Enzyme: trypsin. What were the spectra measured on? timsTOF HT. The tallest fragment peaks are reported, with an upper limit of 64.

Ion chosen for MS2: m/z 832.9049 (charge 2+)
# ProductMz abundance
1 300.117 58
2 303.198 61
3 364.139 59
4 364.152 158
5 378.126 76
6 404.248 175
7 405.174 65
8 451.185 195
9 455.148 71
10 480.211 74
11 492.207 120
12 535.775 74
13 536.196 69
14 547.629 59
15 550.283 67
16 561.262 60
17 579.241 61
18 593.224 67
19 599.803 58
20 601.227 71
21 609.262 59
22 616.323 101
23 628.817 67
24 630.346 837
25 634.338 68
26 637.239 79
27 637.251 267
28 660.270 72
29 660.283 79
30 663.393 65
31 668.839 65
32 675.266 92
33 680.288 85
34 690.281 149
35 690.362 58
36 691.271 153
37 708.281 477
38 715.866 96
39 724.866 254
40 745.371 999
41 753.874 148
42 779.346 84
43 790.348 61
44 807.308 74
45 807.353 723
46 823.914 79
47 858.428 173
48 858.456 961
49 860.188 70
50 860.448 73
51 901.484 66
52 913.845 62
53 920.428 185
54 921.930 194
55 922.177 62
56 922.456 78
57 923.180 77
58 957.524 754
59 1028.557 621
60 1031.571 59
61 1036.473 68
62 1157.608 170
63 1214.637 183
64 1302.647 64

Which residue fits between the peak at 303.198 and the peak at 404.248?
gap=101.050; residue=threonine (T); residue mass=101.048

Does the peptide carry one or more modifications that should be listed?
No, none.

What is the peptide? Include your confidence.
TDFSGEAVLDPETGVK - 99%

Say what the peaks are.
{"303.198": "y(3) +GVK", "404.248": "y(4) +T", "630.346": "y(6) +PE", "745.371": "y(7) +D", "858.456": "y(8) +L", "957.524": "y(9) +V", "1028.557": "y(10) +A", "1157.608": "y(11) +E", "1214.637": "y(12) +G", "724.866": "y(14)^2 +FS", "364.152": "b(3) +TDF", "451.185": "b(4) +S", "637.251": "b(6) +GE", "708.281": "b(7) +A", "807.353": "b(8) +V", "920.428": "b(9) +L", "715.866": "y(14)-H2O^2", "690.281": "b(7)-H2O", "680.288": "a(7)", "823.914": "precursor-H2O^2"}

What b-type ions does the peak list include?
b3, b4, b6, b7, b8 and b9.

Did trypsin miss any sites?
Missed sites: 0.